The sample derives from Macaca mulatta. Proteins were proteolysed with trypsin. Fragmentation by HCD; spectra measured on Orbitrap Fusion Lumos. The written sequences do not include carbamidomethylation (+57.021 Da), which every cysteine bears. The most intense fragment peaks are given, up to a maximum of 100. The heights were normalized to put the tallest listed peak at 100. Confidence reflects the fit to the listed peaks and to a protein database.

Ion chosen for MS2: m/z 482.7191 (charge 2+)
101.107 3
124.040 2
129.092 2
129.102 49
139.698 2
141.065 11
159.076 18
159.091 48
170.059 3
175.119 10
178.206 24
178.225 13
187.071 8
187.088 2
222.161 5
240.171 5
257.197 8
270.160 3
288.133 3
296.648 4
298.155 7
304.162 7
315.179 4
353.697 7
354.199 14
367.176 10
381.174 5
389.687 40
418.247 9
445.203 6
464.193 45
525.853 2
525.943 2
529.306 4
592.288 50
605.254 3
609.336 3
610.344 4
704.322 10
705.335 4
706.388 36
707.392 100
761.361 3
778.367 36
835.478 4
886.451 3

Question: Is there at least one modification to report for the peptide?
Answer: Nope.

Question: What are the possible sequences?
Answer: GEWKCER (confident)

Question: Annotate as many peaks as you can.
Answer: y1 +R = 175.119, y2 +E = 304.162, y3 +C = 464.193, y4 +K = 592.288, y4^2 = 296.648, y5 +W = 778.367, y5^2 = 389.687, b2 +GE = 187.071, y4-NH3^2 = 288.133, y5-NH3^2 = 381.174, y6-H2O^2 = 445.203, a2 = 159.076, K immonium = 101.107, W immonium = 159.091

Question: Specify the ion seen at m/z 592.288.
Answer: Ion y4 is the peak at m/z 592.288: the last 4 residues (KCER), charge 1+.

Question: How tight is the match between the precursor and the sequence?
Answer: The calculated m/z is 482.7189, so the error is +0.4 ppm.

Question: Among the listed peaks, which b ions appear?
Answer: b2.